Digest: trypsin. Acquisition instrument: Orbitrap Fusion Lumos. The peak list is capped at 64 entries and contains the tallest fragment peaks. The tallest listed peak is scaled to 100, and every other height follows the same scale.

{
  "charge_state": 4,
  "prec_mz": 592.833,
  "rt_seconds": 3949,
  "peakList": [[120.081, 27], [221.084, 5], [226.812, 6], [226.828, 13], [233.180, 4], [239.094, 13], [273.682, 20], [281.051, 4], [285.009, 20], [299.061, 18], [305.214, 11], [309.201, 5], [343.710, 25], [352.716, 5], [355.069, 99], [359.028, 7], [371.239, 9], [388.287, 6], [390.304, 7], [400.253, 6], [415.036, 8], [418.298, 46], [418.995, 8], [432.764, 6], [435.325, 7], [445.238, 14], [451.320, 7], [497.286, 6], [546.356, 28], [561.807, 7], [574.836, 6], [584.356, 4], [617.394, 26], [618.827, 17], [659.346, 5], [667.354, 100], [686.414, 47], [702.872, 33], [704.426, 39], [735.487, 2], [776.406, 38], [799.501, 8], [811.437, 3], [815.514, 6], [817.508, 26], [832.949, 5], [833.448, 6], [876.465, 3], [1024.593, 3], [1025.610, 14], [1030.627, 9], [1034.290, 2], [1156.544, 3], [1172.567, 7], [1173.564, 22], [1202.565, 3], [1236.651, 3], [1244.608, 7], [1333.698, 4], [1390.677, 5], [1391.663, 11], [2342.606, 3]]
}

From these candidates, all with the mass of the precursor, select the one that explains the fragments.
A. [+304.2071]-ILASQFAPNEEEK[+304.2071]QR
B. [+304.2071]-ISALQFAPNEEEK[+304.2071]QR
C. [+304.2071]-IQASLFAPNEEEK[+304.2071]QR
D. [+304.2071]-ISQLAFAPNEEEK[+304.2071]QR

Final answer: C, [+304.2071]-IQASLFAPNEEEK[+304.2071]QR. Matched ions (b and y): 13 for A, 13 for B, 17 for C and 13 for D.

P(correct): 99%
Ion assignments:
120.081	immonium F
305.214	cleaved tag
390.304	a(1)+
418.298	b(1)+
432.764	y(4)++
445.238	y(8)+++
497.286	y(5)++
546.356	b(2)+
561.807	y(6)++
617.394	b(3)+
618.827	y(7)++
667.354	y(8)++
686.414	b(4)-H2O+
702.872	y(9)++
704.426	b(4)+
776.406	y(10)++
799.501	b(5)-H2O+
817.508	b(5)+
832.949	y(11)++
833.448	y(11)++ 13C
876.465	y(12)++
1236.651	y(7)+
1333.698	y(8)+